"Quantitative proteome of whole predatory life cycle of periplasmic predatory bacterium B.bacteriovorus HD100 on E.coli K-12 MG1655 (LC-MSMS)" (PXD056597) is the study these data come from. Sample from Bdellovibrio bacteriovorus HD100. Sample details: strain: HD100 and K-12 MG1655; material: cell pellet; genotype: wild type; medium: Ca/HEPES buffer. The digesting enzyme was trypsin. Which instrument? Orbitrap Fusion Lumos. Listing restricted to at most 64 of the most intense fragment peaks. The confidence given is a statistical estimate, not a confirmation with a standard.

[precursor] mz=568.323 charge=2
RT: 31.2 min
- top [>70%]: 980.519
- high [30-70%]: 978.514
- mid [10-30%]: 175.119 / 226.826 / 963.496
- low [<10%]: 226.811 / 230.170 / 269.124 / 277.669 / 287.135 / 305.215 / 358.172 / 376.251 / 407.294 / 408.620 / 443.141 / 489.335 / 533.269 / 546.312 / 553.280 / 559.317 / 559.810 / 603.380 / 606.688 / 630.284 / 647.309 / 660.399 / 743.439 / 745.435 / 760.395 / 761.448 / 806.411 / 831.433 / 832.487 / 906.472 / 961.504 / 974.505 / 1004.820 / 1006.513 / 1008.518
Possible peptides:
1. (tmtpro)-AINGTAER 99%
PTMs: a TMTpro tag on the N-terminus; Calculated mass: 1134.6318 Da; Share of listed intensity explained: 24%; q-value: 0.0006; Protein: Putative peptidoglycan-binding protein (Bd1358, Q6MNA2); Taxon: Bdellovibrio bacteriovorus; Measured neutral mass: 1134.631 Da
Assignments: 175.119: y1+, 287.135: y2-NH3+, 305.215: intact tag, 358.172: y3-NH3+, 376.251: b1+, 489.335: b2+, 533.269: y5+, 559.317: precursor-H2O++, 559.810: precursor-NH3++, 603.380: b3+, 630.284: y6-NH3+, 647.309: y6+, 660.399: b4+, 743.439: b5-H2O+, 760.395: y7+, 761.448: b5+, 832.487: b6+